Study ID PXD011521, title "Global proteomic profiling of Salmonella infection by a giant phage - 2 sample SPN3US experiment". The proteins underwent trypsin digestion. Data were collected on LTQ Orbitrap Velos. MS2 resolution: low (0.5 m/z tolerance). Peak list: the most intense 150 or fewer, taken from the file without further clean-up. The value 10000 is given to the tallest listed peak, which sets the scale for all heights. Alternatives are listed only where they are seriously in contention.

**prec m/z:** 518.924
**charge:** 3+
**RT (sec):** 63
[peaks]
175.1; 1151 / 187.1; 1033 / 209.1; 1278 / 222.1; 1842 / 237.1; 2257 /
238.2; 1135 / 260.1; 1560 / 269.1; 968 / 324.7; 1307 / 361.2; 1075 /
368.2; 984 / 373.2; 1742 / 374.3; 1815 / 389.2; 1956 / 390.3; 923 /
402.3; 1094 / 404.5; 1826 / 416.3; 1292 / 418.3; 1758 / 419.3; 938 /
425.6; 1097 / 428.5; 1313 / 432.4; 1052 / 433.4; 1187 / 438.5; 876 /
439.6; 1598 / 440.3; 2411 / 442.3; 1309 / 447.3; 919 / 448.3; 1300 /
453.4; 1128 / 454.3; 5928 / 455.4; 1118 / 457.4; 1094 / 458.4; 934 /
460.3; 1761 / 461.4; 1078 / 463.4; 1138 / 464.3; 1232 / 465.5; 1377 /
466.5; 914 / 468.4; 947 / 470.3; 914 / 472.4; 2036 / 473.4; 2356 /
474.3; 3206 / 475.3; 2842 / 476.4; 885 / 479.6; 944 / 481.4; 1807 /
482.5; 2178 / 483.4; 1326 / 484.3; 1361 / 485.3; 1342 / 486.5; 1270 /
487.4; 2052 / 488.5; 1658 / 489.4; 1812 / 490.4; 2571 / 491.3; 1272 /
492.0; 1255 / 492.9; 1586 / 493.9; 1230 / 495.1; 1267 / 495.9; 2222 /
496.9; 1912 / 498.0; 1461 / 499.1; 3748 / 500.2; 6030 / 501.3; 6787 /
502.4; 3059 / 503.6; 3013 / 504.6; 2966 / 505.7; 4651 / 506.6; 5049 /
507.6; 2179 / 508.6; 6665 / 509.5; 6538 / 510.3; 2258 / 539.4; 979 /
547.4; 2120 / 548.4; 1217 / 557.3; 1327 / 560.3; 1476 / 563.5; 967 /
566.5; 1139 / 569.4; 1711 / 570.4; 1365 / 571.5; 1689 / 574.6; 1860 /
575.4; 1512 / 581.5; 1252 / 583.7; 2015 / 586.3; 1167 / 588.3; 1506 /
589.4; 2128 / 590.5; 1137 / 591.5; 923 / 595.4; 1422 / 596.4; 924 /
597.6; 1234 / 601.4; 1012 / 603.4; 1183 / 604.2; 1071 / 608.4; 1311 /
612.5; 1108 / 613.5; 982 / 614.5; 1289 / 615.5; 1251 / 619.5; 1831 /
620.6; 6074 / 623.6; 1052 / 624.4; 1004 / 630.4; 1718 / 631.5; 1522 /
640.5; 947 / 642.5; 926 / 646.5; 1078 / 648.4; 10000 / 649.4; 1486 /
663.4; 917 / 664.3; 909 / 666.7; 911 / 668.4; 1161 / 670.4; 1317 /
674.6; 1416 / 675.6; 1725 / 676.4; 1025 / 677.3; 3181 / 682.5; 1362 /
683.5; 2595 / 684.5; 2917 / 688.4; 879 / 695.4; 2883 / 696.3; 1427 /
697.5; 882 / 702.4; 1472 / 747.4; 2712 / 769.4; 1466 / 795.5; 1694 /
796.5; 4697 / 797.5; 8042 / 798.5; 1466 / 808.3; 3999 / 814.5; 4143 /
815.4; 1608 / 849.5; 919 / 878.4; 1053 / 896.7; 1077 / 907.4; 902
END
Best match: FGAIAGC[+57.0215]MVTEGTIK - 99%
PTMs: carbamidomethylation on C7 | Molecular formula: C67H111N17O21S2 | Backbone bonds with an ion: 10 of 14 | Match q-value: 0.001
Fragment assignments: 260.1 -> y2+, 361.2 -> y3+, 389.2 -> b4+, 418.3 -> y4+, 454.3 -> b9++, 460.3 -> b5+, 547.4 -> y5+, 640.5 -> y12++, 648.4 -> y6+, 649.4 -> y6+ M+1, 677.3 -> b7+, 747.4 -> y7+, 808.3 -> b8+, 878.4 -> y8+, 907.4 -> b9+